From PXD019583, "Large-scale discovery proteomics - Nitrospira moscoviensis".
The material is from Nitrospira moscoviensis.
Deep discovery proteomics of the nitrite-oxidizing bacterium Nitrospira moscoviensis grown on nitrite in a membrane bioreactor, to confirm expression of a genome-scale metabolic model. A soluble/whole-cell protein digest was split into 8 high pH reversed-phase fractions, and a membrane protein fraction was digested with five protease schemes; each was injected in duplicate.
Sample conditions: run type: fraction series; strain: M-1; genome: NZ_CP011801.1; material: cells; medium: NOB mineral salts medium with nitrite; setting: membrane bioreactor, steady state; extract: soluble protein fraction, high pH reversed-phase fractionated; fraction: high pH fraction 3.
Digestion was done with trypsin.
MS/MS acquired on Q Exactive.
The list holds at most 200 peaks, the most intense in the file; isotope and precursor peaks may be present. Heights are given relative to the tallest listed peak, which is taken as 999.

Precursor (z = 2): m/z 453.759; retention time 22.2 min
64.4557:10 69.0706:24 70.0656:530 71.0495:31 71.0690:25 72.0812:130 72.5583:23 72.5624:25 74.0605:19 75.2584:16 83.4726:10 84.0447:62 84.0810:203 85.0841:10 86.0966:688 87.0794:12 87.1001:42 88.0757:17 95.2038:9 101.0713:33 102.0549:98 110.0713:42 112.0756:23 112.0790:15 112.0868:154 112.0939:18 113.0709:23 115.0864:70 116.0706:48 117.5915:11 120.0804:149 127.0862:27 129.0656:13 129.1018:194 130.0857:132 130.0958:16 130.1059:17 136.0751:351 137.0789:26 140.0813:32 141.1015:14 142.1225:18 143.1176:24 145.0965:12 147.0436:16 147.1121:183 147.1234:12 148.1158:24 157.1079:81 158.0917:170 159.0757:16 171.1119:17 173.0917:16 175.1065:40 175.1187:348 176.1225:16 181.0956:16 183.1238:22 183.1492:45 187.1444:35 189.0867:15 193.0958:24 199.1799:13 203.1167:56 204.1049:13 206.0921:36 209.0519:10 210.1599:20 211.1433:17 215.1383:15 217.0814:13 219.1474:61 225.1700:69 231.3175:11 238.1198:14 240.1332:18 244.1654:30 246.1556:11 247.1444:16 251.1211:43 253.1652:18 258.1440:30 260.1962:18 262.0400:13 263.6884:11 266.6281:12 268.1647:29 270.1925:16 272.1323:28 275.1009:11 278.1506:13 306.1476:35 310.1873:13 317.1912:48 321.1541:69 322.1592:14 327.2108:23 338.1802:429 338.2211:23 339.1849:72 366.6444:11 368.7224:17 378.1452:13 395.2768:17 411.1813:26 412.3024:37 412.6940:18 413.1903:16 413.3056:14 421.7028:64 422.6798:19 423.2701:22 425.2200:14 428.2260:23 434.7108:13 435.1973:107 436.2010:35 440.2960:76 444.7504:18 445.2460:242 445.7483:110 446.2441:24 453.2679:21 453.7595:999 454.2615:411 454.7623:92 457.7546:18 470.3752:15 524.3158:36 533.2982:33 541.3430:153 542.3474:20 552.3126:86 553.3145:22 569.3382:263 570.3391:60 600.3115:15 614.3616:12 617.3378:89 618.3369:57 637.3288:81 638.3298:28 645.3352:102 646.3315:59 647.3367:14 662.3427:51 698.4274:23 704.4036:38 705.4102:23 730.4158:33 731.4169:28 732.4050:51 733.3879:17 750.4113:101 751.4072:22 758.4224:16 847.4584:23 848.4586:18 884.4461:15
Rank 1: RLGIEYR, probability 99%
Mods: none
Formula: C40H67N13O11
Calculated mass: 905.5083 Da
Share of listed intensity explained: 57%
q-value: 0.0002
From protein: Glutamine-dependent NAD(+) synthetase (nadE, A0A0K2G9R3)
Organism: Nitrospira moscoviensis
Residues whose order the peaks leave open: none
Identified fragments:
84.0447 Imm-E-H2O
86.0966 Imm-L/I
87.1001 Imm-L/I M+1
102.0549 Imm-E
112.0868 Imm-R-NH3
136.0751 Imm-Y
137.0789 Imm-Y M+1
143.1176 int LG-CO
157.1079 y1-H2O
158.0917 y1-NH3
171.1119 int LG
175.1187 y1
176.1225 y1 M+1
253.1652 b2-NH3
270.1925 b2
310.1873 b3-NH3
321.1541 y2-NH3
322.1592 y2-NH3 M+1
327.2108 b3
338.1802 y2
339.1849 y2 M+1
412.3024 a4
413.3056 a4 M+1
423.2701 b4-NH3
440.2960 b4
444.7504 precursor-H2O 2+
445.2460 precursor-NH3 2+
445.7483 precursor-NH3 2+ M+1
453.7595 precursor 2+
454.2615 precursor 2+ M+1
454.7623 precursor 2+ M+2
541.3430 a5
542.3474 a5 M+1
552.3126 b5-NH3
553.3145 b5-NH3 M+1
569.3382 b5
570.3391 b5 M+1
637.3288 y5
638.3298 y5 M+1
704.4036 a6
705.4102 a6 M+1
732.4050 b6
733.3879 y6-NH3
750.4113 y6